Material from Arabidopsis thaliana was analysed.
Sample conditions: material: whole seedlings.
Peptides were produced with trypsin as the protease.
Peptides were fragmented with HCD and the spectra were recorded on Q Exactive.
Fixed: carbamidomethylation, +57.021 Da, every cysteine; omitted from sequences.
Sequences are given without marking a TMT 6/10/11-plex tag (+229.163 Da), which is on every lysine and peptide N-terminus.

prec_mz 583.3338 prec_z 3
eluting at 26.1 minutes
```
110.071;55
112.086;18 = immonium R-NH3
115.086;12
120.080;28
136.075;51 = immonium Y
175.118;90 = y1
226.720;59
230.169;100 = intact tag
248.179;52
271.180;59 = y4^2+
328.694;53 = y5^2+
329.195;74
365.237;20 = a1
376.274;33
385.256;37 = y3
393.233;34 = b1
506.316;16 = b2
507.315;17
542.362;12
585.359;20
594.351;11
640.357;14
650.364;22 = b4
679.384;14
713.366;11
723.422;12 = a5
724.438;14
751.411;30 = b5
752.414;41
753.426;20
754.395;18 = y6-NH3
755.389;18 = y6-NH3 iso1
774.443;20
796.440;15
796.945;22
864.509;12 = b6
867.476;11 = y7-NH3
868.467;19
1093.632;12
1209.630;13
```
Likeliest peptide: YISGTILDDRPIR
Estimated probability: 0.99
Mods: only the fixed ones; Elemental formula: C75[13C]4H131N20[15N]O23; Calculated monoisotopic mass: 1746.9831 Da; Mass error: -2.0 ppm; Bond coverage: 9 of 12; Neutral mass: 1746.980 Da; Order not shown by the fragments: S3-G4, L7-D8, P11-I12